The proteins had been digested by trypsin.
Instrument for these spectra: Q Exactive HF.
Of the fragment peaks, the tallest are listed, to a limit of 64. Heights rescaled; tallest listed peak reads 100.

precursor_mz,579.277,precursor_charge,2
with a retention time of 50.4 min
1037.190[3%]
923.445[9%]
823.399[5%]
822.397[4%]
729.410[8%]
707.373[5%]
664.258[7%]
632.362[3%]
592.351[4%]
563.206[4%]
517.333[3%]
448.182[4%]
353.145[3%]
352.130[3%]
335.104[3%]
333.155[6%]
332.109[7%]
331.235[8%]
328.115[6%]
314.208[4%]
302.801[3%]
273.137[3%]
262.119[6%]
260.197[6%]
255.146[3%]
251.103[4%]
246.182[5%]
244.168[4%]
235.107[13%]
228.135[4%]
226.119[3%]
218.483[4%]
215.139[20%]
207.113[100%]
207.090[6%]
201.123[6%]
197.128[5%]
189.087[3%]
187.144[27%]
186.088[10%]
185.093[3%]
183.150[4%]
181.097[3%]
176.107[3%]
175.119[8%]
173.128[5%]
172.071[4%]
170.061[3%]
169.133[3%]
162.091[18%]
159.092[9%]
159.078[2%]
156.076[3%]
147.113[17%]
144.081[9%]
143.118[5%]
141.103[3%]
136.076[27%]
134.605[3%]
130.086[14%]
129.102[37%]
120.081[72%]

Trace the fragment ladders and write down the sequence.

The neutral mass calculated from the precursor m/z 579.277 and charge 2+ is 1156.539 Da.

Take water plus a proton (19.018) as the start and read the y series from the C-terminus:
y1 147.113: +128.095 = K
y2 260.197: +113.084 = L/I
y3 331.235: +71.038 = A
y5 592.351: +261.116 = a gap that may be F + N (this step gives no order)
y6 707.373: +115.022 = D
y7 822.397: +115.024 = D
y8 923.445: +101.048 = T
How far from the last y ion to MH+? 234.10 = a gap that may be A + Y, or F + S, or H + P (this step gives no order)

Putting the steps together: {234.10}TDD{261.116}ALK. This is not a full sequence. L is written for L/I.

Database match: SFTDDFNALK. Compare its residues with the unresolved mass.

SF accounts for the 234.10 gap (calc. 234.100).
FN accounts for the 261.116 gap (calc. 261.111).
Peptide mass: 1156.540 Da (calculated).

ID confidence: firm
Annotated peaks:
  120.081 imm F
  129.102 y1-H2O
  130.086 y1-NH3
  147.113 y1
  186.088 internal-NA
  207.113 a2
  235.107 b2
  260.197 y2
  262.119 internal-FN
  314.208 y3-NH3
  331.235 y3
  332.109 internal-TDD
  333.155 internal-FNA
  448.182 internal-DFNA
  592.351 y5
  707.373 y6
  822.397 y7
  923.445 y8